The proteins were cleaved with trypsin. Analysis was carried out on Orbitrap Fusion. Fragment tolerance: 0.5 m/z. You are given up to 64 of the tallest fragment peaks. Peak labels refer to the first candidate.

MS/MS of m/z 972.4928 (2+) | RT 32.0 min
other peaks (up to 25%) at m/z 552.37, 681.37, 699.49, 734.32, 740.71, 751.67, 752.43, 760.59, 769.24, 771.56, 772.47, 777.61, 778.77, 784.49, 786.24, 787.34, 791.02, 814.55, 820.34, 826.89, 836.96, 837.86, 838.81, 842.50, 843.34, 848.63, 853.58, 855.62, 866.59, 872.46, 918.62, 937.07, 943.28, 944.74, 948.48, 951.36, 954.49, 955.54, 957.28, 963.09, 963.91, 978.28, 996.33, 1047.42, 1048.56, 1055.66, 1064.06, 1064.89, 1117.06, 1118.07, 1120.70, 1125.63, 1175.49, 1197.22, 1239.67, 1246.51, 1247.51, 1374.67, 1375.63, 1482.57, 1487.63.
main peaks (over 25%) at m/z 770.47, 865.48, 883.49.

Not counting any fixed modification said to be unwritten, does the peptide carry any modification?
Modifications to report: none.

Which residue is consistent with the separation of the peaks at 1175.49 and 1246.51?
Between the peaks lies a gap of 71.02, matching alanine (A), for which the residue mass is 71.04.

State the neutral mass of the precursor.
1942.971 Da, i.e. (m/z − 1.00728) × 2.

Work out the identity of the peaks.
820.34 y7, 948.48 y8, 1047.42 y9, 1175.49 y10, 1246.51 y11, 1374.67 y12, 1487.63 y13, 836.96 y15^2+, 872.46 y16^2+, 769.24 b8, 996.33 b10, 1239.67 b12, 1482.57 b14, 552.37 b6-18, 681.37 b7-17, 752.43 b8-17, 1048.56 y9 isotope, 1247.51 y11 isotope, 1375.63 y12 isotope

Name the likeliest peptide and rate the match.
SLAGQLQAQVQDNESLSR
Confidence: 99%

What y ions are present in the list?
y7, y8, y9, y10, y11, y12, y13, y15 and y16.

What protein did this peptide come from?
Golgin A2 (GOLGA2, F6VC79), residues 540 to 557.